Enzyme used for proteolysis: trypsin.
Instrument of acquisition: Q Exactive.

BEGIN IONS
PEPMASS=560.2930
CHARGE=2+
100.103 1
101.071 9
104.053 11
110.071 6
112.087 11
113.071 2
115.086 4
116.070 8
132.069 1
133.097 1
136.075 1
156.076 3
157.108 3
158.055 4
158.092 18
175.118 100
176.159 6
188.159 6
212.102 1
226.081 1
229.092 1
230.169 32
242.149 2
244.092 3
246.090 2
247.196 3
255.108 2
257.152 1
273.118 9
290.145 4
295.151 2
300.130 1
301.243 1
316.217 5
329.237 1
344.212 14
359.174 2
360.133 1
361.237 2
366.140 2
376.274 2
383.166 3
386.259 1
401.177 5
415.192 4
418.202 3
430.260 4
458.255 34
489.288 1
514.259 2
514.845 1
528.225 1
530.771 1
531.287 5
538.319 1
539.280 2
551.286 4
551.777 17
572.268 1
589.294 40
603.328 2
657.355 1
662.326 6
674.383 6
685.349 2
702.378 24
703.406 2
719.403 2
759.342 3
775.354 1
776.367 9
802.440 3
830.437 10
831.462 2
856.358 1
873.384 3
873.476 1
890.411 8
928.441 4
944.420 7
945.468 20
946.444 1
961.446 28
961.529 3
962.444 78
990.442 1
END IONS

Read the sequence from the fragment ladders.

The precursor ion at m/z 560.2930 carries charge 2+, so its neutral mass is 1118.571 Da.

y ions: C-terminus first, starting mass water plus a proton (19.018):
y1 175.118: +156.100 = R
y2 290.145: +115.027 = D
y3 418.202: +128.057 = Q
y4 531.287: +113.085 = L/I
y5 662.326: +131.039 = M
y6 776.367: +114.041 = N
How far from the last y ion to MH+? 343.21 = N with the terminal +229.16

Series: b; read from: N-terminus; start: a proton (1.007):
b1 344.212: +343.205 = N with the terminal +229.16
b2 458.255: +114.043 = N
b3 589.294: +131.039 = M
b4 702.378: +113.084 = L/I
b5 830.437: +128.059 = Q
b6 945.468: +115.031 = D
MH+ - H2O - last b ion: 156.10 = R

Answer: the peptide is [TMT6plex]-NNMLQDR, with calculated mass 1118.571 Da. These steps cannot tell L from I.

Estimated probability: 0.99
What each peak is: imm Q at 101.071, imm M at 104.053, imm R-NH3 at 112.087, y_1-H2O at 157.108, y_1-NH3 at 158.092, y_1 at 175.118, whole tag at 230.169, internal-LQ at 242.149, internal-QD at 244.092, internal-NM at 246.090, y_2-NH3 at 273.118, y_2 at 290.145, a_1 at 316.217, b_1 at 344.212, internal-NML at 359.174, y_3-NH3 at 401.177, y_3 at 418.202, a_2 at 430.260, b_2 at 458.255, y_4-NH3 at 514.259, y_4 at 531.287, parent-H2O²⁺ at 551.286, parent-NH3²⁺ at 551.777, b_3-NH3 at 572.268, b_3 at 589.294, y_5 at 662.326, a_4 at 674.383, b_4-NH3 at 685.349, b_4 at 702.378, y_6-NH3 at 759.342, y_6 at 776.367, a_5 at 802.440, b_5 at 830.437, b_6-NH3 at 928.441, b_6 at 945.468